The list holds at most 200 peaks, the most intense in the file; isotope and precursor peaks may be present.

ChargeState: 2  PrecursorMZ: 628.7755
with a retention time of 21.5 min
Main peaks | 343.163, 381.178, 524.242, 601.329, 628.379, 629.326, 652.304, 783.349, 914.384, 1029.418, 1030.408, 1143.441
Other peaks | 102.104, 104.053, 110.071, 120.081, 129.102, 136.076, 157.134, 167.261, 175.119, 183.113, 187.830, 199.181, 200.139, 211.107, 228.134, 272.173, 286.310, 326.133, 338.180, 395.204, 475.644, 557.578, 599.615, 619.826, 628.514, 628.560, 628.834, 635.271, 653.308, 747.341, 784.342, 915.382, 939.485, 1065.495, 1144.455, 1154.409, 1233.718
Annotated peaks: 175.12: y1 +R, 338.18: y2 +Y, 395.20: y3 +G, 524.24: y4 +E, 652.30: y5 +Q, 783.35: y6 +M, 914.38: y7 +M, 1029.42: y8 +D, 1143.44: y9 +N, 228.13: b2 +LN, 343.16: b3 +D, 635.27: y5-NH3, 211.11: b2-NH3, 326.13: b3-NH3, 200.14: a2, 104.05: imm. M, 136.08: imm. Y, 653.31: y5 isotope, 915.38: y7 isotope
Leading candidate: LNDMMQEGYR
Match confidence: high
Next best: none
Modified residues: none
Calculated monoisotopic mass: 1255.5325 Da
Error: +3.1 ppm
Intensity explained: 41%
Bond coverage: 9 of 9
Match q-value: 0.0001
Measured neutral mass: 1255.536 Da

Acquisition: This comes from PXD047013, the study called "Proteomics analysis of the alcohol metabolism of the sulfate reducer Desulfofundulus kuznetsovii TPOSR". The biological material was derived from Desulfofundulus sp. TPOSR. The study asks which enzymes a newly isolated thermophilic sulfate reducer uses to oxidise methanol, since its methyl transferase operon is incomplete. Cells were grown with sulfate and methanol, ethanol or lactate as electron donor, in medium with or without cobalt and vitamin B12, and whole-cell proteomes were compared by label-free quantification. Sample conditions: strain: TPOSR (DSM 110707); genome: GCF_011393055.1; material: cells; treatment: lactate (20 mM) as electron donor; time: mid-exponential phase. The proteins were cleaved with trypsin. Fragmentation by HCD; spectra measured on Orbitrap Exploris 480.